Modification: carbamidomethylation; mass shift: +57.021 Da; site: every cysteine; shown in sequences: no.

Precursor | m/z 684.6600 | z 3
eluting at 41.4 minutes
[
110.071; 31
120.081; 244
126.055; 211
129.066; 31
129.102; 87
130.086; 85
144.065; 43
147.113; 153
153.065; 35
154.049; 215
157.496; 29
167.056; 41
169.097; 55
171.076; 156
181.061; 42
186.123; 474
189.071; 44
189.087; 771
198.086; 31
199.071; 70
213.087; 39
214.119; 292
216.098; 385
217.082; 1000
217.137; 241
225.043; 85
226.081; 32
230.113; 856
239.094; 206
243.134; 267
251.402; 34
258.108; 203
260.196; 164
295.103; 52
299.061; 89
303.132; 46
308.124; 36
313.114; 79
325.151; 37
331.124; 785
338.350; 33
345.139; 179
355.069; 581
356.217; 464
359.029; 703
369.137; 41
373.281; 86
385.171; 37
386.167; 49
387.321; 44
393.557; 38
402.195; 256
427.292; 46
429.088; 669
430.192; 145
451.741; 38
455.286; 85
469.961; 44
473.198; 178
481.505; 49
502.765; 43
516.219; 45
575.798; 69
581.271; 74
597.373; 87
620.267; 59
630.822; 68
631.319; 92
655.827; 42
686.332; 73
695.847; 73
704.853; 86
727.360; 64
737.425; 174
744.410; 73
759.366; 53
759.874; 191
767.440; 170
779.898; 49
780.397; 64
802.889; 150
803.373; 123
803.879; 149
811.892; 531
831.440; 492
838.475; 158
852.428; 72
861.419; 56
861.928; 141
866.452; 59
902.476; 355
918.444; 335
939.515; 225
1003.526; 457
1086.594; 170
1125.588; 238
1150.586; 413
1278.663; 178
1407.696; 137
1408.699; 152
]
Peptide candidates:
1) SENVSQEQFTASM(+15.99)SHLLK (99%)
Calculated mass: 2050.9630 Da; Mass error: -2.3 ppm; Source protein: MTOR-associated protein MEAK7 (MEAK7, Q6P9B6); Protein positions: 83-100; Protein's organism: Homo sapiens
Fragment assignments:
- immonium H, 110.071
- immonium F, 120.081
- y1-18, 129.102
- y1-17, 130.086
- y1, 147.113
- internal NV-28, 186.123
- a2, 189.087
- internal SQ-18, 198.086
- b2-18, 199.071
- internal NV, 214.119
- internal SQ, 216.098
- b2, 217.082
- internal QE-28, 230.113
- internal QE, 258.108
- y2, 260.196
- a3, 303.132
- b3-18, 313.114
- b3, 331.124
- internal SQE, 345.139
- y3, 373.281
- internal QEQ, 386.167
- a4, 402.195
- b4, 430.192
- y8(2+), 451.741
- internal SQEQ, 473.198
- y10(2+), 575.798
- y5, 597.373
- y11-18(2+), 630.822
- y11-17(2+), 631.319
- y12-17(2+), 695.847
- y6, 744.410
- y13-18(2+), 759.366
- y13-17(2+), 759.874
- y7-64, 767.440
- y14-64(2+), 779.898
- y14-64(2+) iso1, 780.397
- y14-18(2+), 802.889
- y14-17(2+), 803.373
- y14-17(2+) iso1, 803.879
- y14(2+), 811.892
- y7, 831.440
- y8-64, 838.475
- y15-18(2+), 852.428
- y15(2+), 861.419
- y8, 902.476
- y16(2+), 918.444
- y9, 1003.526
- y10-64, 1086.594
- y10, 1150.586
- y11, 1278.663
- y12, 1407.696
- y12 iso1, 1408.699

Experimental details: Sample origin: Homo sapiens. The method of fragmentation was HCD.